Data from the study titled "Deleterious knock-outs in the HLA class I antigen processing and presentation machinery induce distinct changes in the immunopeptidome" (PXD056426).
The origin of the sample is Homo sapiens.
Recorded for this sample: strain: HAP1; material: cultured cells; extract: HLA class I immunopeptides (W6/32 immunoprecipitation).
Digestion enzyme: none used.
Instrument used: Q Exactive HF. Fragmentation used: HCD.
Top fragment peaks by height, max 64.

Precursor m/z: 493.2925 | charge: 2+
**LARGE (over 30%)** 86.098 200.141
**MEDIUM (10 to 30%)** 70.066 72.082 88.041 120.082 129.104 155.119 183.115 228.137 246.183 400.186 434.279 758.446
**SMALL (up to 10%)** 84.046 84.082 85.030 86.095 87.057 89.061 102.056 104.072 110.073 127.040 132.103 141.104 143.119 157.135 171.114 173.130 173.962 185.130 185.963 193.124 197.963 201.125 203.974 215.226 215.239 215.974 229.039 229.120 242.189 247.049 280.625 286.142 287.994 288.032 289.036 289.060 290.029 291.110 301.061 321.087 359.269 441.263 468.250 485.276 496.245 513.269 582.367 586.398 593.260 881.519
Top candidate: NIGDLNIKV, secure
Modifications: none
Calculated monoisotopic mass: 984.5604 Da
Precursor error: +10.2 ppm
Explained intensity: 56%
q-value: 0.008
Source protein: AP-3 complex subunit sigma-2 (AP3S2, P59780)
Organism: Homo sapiens
Residues the ladder does not order: N1-I2, G3-D4, K8-V9
Marked peaks:
imm. V: 72.082
imm. K-NH3: 84.082
imm. L/I: 86.098
a1: 87.057
imm. D: 88.041
IG-CO internal: 143.119
IG internal: 171.114
a2: 200.141
DL-CO internal: 201.125
b2: 228.137
DL internal: 229.120
IK internal: 242.189
y2: 246.183
IGD internal: 286.142
y3: 359.269
b4: 400.186
a5: 485.276
b5-NH3: 496.245
b5: 513.269
y5: 586.398
y7: 758.446